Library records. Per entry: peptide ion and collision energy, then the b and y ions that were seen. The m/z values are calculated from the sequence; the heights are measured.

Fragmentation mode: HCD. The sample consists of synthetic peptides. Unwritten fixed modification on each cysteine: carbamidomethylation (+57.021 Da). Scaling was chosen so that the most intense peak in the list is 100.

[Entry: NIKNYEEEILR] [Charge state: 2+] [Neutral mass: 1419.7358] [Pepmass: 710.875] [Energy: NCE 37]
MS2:
175.119:38 [y_1]
228.134:12 [b_2]
288.203:11 [y_2]
356.229:3 [b_3]
401.287:19 [y_3]
470.272:6 [b_4]
530.330:22 [y_4]
597.312:18 [y_9 2+]
633.336:1 [b_5]
653.854:1 [y_10 2+]
659.372:36 [y_5]
788.415:31 [y_6]
891.421:1 [b_7]
951.478:60 [y_7]
1065.521:100 [y_8]
1133.547:1 [b_9]
1193.616:50 [y_9]
END

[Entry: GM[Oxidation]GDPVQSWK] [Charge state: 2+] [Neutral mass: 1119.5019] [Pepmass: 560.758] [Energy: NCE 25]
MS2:
147.113:8 [y_1]
205.064:42 [b_2]
262.086:10 [b_3]
333.192:7 [y_2]
372.706:11 [y_6 2+]
377.113:34 [b_4]
420.224:22 [y_3]
458.730:1 [y_8 2+]
532.247:10 [y_9 2+]
548.283:13 [y_4]
573.234:7 [b_6]
647.351:3 [y_5]
701.292:8 [b_7]
744.404:100 [y_6]
788.324:2 [b_8]
859.431:10 [y_7]
916.452:97 [y_8]
974.404:3 [b_9]
END

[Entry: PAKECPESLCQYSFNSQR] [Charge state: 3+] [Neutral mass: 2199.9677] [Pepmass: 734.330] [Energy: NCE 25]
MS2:
169.097:6 [b_2]
175.119:11 [y_1]
297.192:7 [b_3]
303.178:5 [y_2]
369.680:3 [y_6 2+]
390.210:13 [y_3]
406.684:11 [b_7 2+]
426.235:6 [b_4]
450.200:13 [b_8 2+]
451.212:9 [y_7 2+]
504.252:28 [y_4]
506.742:26 [b_9 2+]
515.241:6 [y_8 2+]
586.265:29 [b_5]
586.757:28 [b_10 2+]
595.256:37 [y_9 2+]
650.787:35 [b_11 2+]
651.321:48 [y_5]
651.798:14 [y_10 2+]
732.318:22 [b_12 2+]
738.353:100 [y_6]
775.834:11 [b_13 2+]
808.362:17 [y_13 2+]
812.361:13 [b_7]
849.369:4 [b_14 2+]
899.393:13 [b_8]
901.416:73 [y_7]
949.906:3 [b_16 2+]
1012.477:28 [b_9]
1016.946:7 [y_16 2+]
1029.475:37 [y_8]
1172.507:12 [b_10]
1189.505:24 [y_9]
1300.566:6 [b_11]
1302.590:3 [y_10]
1389.622:5 [y_11]
END